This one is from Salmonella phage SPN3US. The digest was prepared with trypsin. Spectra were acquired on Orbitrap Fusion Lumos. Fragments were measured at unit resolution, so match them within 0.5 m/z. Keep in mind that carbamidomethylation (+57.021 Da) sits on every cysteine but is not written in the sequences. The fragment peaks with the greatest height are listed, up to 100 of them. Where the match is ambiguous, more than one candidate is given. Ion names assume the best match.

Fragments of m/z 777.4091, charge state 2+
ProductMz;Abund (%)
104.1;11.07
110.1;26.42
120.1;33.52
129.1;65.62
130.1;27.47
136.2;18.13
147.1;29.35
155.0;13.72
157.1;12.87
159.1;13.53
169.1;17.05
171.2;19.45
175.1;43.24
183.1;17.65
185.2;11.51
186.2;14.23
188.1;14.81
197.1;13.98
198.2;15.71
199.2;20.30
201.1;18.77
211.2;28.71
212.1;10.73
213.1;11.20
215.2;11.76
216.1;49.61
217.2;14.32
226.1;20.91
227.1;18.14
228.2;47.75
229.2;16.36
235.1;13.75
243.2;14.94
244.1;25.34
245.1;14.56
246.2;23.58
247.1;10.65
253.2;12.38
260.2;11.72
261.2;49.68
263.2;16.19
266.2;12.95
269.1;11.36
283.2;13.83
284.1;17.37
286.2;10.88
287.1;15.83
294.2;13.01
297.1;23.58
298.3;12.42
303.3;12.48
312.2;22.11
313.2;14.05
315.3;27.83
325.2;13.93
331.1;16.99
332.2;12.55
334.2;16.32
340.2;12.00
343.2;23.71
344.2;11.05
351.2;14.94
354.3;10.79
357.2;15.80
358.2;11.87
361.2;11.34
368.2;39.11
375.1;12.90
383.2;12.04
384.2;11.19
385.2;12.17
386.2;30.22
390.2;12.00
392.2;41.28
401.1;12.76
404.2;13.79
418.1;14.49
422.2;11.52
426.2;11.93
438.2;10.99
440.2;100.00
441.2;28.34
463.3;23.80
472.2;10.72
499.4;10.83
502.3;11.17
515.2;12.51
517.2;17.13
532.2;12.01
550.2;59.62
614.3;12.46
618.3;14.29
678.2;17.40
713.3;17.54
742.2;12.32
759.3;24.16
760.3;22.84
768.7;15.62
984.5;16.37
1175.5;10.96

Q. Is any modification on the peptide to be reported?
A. The answer is no.

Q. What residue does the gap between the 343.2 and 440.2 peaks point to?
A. The difference is 97.0, which corresponds to proline (P), residue mass 97.1.

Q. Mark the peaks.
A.
y1	147.1
y2	246.2
y3	343.2
y4	440.2
b2	216.1
b3	331.1
b5	515.2
b7	759.3
y1-H2O	129.1
y2-H2O	228.2
y3-H2O	325.2
b4-H2O	426.2
b7-NH3	742.2
a2	188.1
prec-H2O(2+)	768.7
y4 iso1	441.2

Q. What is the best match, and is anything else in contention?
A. NTDIADELELPPVK (confidence 0.99)